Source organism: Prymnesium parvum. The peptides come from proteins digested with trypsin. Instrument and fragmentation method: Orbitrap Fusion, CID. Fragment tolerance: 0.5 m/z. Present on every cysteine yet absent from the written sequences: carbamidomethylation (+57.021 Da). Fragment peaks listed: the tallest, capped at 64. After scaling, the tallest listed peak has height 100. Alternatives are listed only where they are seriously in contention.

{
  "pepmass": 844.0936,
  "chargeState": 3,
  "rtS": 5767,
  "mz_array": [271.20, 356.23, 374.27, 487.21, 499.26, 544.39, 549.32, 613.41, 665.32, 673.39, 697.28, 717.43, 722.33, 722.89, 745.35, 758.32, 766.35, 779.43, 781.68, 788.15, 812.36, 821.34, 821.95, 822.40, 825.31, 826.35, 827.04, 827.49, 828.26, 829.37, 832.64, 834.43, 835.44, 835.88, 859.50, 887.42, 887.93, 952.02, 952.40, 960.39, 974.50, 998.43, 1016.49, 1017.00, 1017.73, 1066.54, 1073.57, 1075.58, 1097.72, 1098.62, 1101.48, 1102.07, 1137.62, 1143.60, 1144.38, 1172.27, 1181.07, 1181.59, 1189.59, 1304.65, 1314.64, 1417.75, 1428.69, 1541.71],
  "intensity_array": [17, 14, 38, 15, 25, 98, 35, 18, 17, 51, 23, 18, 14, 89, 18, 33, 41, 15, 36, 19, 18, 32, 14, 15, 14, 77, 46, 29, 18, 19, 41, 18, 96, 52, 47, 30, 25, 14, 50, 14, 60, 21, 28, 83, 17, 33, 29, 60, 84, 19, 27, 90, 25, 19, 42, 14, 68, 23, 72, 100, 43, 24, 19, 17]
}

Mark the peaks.
y_6 at 717.43, y_8 at 960.39, y_11 at 1314.64, y_13²⁺ at 779.43, y_15²⁺ at 887.42, y_16²⁺ at 952.40, y_17²⁺ at 1017.00, y_19²⁺ at 1101.48, y_21²⁺ at 1181.07, b_6 at 499.26, b_13²⁺ at 665.32, b_9-H2O at 826.35, b_16-H2O²⁺ at 834.43, y_12²⁺ or b_14²⁺ at 722.33

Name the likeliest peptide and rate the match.
VASAGLEESEDQILKDQMLQVAR
Chance of being right: 99%
Alternative assignments: -

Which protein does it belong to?
ubiquitinyl hydrolase 1 (AB1Y20_007714, A0AB34IVU8), residues 4619 to 4641.

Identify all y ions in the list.
y6, y8, y11, y13, y15, y16, y17, y19 and y21.

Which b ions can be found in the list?
b6 and b13.